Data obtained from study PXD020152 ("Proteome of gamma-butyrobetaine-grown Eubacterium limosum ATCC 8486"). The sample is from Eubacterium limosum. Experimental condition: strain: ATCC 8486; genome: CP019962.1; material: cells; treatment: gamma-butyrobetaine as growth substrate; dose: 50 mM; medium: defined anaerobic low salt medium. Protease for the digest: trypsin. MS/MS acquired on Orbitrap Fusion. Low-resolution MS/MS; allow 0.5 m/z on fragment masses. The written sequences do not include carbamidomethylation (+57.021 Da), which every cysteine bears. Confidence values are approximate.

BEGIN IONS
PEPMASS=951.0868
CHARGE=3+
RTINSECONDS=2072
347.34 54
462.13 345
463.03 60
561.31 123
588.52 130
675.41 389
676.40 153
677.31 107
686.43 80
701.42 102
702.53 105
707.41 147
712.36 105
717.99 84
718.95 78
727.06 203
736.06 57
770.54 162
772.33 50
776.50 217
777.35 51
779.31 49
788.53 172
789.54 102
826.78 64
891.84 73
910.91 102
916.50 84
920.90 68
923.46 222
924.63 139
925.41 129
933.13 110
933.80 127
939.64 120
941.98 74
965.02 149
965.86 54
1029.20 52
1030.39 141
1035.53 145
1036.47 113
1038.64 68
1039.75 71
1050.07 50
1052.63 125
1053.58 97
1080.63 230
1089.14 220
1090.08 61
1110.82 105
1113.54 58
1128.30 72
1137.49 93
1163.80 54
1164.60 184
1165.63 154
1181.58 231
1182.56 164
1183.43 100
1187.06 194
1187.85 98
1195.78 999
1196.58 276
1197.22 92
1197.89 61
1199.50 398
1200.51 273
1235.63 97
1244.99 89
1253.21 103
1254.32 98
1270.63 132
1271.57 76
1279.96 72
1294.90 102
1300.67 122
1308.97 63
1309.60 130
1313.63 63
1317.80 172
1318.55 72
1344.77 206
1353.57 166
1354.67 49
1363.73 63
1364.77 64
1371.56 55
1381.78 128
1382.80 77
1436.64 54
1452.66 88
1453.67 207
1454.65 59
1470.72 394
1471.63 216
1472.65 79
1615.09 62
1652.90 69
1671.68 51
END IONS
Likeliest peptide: M[Oxidation]ESANYSDDGIATVSLEEFTNVDEAK
Estimated probability: 99%
Molecular formula: C119H183N29O50S | Calculated monoisotopic mass: 2850.2389 Da | Precursor error: -0.1 ppm
Fragment matches:
b22^2+: 1195.78
b11: 1199.50
b14: 1470.72
y6: 675.41
y4: 462.13
b11 13C: 1200.51
y10: 1181.58
y8: 923.46
b20^2+: 1089.14
y7: 776.50
b14 13C: 1471.63
b14-NH3: 1453.67
b14-H2O^2+: 727.06
b24^2+: 1317.80
b13-H2O or b25^2+: 1353.57
y10 13C: 1182.56
b15-H2O^2+: 770.54
y6 13C: 676.40
b18^2+: 965.02
y9-NH3: 1035.53
y8 13C: 924.63
b12: 1270.63
y12: 1381.78
y9: 1052.63
y5: 561.31
y9-NH3 13C: 1036.47
b6: 712.36
b23^2+: 1253.21
y23-H2O^2+: 1235.63
y9 13C: 1053.58
b14-H2O: 1452.66
b13^2+: 686.43
y12 13C: 1382.80
b12 13C: 1271.57
y15: 1652.90
b19^2+: 1038.64
y12-H2O: 1363.73
y4 13C: 463.03
b14-NH3 13C: 1454.65
b14^2+: 736.06
b13: 1371.56
y3: 347.34
y7 13C: 777.35
b15^2+: 779.31